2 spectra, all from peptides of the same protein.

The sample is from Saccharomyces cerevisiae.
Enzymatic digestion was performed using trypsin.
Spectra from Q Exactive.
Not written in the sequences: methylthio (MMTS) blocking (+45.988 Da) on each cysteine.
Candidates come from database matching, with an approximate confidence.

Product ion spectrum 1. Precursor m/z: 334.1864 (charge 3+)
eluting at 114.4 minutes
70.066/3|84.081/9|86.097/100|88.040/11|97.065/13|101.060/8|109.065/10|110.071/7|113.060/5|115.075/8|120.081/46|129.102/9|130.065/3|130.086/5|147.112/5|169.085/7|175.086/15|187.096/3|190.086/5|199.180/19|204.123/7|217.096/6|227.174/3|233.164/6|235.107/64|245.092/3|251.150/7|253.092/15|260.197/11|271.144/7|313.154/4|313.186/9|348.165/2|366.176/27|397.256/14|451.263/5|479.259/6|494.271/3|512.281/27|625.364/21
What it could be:
1. DFLLDHLK [confident]
Peak annotations: 84.081 -> imm. K-NH3, 86.097 -> imm. L/I, 88.040 -> a1, 110.071 -> imm. H, 120.081 -> imm. F, 129.102 -> y1-H2O, 130.086 -> y1-NH3, 147.112 -> y1, 199.180 -> int(LL-CO), 227.174 -> int(LL), 235.107 -> a2, 245.092 -> b2-H2O, 251.150 -> int(HL), 253.092 -> int(DH), 260.197 -> y2, 313.186 -> y5^2+, 366.176 -> int(LDH), 397.256 -> y3, 479.259 -> int(LLDH), 494.271 -> y4-H2O, 512.281 -> y4, 625.364 -> y5

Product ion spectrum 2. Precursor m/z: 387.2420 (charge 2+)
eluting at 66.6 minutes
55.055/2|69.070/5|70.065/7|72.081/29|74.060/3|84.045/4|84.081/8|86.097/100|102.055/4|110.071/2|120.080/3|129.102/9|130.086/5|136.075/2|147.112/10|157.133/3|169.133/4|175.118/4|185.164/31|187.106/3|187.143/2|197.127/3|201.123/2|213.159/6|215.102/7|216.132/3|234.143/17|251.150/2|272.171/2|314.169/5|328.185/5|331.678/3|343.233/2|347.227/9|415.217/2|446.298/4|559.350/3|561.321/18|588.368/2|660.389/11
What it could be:
1. IVDVLSK [confident]
Peak annotations: 72.081 -> imm. V, 84.081 -> imm. K-NH3, 86.097 -> imm. L/I, 129.102 -> y1-H2O, 130.086 -> y1-NH3, 147.112 -> y1, 185.164 -> a2, 187.106 -> int(VD-CO), 201.123 -> int(LS), 213.159 -> b2, 215.102 -> int(VD), 216.132 -> y2-H2O, 234.143 -> y2, 314.169 -> int(VDV), 328.185 -> b3, 347.227 -> y3, 415.217 -> int(DVLS), 446.298 -> y4, 561.321 -> y5, 660.389 -> y6

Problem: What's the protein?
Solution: [NU+] prion formation protein 1 (NEW1, Q08972).

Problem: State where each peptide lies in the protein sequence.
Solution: IVDVLSK (184-190), DFLLDHLK (481-488).

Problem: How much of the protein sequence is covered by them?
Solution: 1% of the sequence (15 out of 1196 residues).